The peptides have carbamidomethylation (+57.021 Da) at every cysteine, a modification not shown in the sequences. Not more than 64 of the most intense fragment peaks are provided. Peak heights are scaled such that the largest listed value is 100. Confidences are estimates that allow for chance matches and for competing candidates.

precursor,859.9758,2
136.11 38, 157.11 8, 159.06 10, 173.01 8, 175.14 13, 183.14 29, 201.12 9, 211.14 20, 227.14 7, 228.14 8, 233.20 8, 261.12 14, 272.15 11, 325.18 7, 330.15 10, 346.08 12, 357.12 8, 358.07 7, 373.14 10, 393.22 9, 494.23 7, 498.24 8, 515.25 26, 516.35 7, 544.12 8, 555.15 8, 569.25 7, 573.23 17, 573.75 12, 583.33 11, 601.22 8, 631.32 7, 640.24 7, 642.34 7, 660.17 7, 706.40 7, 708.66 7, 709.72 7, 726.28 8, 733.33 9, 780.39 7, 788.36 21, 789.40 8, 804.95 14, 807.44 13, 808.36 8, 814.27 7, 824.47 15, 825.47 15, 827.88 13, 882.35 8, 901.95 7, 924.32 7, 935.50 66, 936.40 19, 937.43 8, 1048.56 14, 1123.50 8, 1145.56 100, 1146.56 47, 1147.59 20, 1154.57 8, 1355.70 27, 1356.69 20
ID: ISYPLPIFGTDLVGAR, probability 0.99
PTMs: none
From protein: Phycocyanobilin:ferredoxin oxidoreductase (pcyA, Q10X61)
Taxon: Trichodesmium erythraeum
What each peak is:
  136.11 Imm-Y
  157.11 y1-H2O
  173.01 a2
  175.14 y1
  183.14 b2-H2O
  201.12 b2
  228.14 y2-H2O
  346.08 b3-H2O
  498.24 y5-NH3
  515.25 y5
  516.35 y5+i
  573.23 y11^2
  788.36 y8
  789.40 y8+i
  935.50 y9
  936.40 y9+i
  1048.56 y10
  1145.56 y11
  1146.56 y11+i
  1355.70 y13
  1356.69 y13+i

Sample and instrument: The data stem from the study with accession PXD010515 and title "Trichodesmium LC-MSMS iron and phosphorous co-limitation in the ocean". The analysed material came from Trichodesmium erythraeum IMS101. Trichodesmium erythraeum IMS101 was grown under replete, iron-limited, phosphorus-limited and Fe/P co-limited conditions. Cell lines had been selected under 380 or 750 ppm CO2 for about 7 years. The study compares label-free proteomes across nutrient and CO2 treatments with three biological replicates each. Experimental condition: strain: IMS101. The protease here was trypsin. Recorded on Orbitrap Fusion. Expect fragment mass errors of up to 0.5 m/z.